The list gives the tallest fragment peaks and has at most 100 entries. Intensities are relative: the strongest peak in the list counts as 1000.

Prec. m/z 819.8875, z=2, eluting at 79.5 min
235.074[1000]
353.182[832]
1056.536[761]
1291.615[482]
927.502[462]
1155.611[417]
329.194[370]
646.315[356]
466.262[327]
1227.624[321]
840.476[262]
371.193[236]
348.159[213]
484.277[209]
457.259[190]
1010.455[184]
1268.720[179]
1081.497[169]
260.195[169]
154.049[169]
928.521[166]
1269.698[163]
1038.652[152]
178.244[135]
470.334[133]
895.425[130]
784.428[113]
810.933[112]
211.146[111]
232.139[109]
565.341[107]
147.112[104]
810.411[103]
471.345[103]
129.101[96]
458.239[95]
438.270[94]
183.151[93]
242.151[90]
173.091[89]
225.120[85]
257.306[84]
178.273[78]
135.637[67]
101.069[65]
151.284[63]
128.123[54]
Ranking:
#1 SM[Oxidation]IPLADM[Oxidation]LNADTSK: high, 90%
Molecular formula: C67H115N17O26S2 | Intensity explained: 30% | Bond coverage: 6 of 14 | Order not shown by the fragments: S1-M2, P4-L5, M8-S14
Interpreted peaks: 129.101: y1-18 | 147.112: y1 | 235.074: b2 | 348.159: b3 | 646.315: y12^2 | 895.425: y8 | 1010.455: y9 | 1081.497: y10 | 1227.624: y12-64 | 1291.615: y12

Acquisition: Sample conditions: organism: Saccharomyces cerevisiae. Digestion: trypsin. The fragments were produced by HCD.